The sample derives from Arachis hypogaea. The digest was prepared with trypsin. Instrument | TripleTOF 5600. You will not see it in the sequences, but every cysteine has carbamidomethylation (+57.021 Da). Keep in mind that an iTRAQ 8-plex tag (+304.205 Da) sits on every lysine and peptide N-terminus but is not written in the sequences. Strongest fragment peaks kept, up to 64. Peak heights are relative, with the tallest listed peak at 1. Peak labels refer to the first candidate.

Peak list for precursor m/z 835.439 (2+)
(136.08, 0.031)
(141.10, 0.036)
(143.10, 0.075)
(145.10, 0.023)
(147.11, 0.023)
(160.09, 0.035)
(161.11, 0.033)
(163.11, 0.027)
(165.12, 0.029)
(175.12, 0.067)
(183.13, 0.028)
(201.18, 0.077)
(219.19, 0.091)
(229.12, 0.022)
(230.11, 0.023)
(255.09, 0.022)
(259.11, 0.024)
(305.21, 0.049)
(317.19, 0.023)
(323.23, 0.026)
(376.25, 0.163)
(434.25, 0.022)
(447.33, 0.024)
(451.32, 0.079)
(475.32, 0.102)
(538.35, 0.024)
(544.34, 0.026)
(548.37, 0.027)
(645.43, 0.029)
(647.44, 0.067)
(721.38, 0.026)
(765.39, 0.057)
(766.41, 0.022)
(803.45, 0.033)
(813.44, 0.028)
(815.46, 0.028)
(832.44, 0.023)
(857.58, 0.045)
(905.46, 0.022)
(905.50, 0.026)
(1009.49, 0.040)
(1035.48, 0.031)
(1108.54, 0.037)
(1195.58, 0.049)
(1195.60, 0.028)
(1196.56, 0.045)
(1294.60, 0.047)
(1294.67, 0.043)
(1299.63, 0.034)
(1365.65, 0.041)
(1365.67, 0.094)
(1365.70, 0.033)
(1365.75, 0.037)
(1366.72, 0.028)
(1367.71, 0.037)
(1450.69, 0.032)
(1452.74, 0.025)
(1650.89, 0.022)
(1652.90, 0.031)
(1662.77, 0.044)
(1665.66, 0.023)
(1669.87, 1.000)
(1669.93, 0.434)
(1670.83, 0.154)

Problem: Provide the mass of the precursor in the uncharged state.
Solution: Neutral mass: 1668.863 Da; formula: (m/z − 1.00728) × 2.

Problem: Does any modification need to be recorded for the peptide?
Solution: No, none to report.

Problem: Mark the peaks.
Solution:
1669.87: p
376.25: b(1)
475.32: b(2)
175.12: y(1)
765.39: y(7)
1195.58: y(11)
1294.60: y(12)
1108.54: y(10)
1366.72: b(11)
544.34: b(3)-H2O
905.50: b(6)
447.33: a(2)

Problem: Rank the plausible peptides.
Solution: AVSVEDATAFAER, 99%

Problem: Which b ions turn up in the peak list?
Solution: b1, b2, b6 and b11.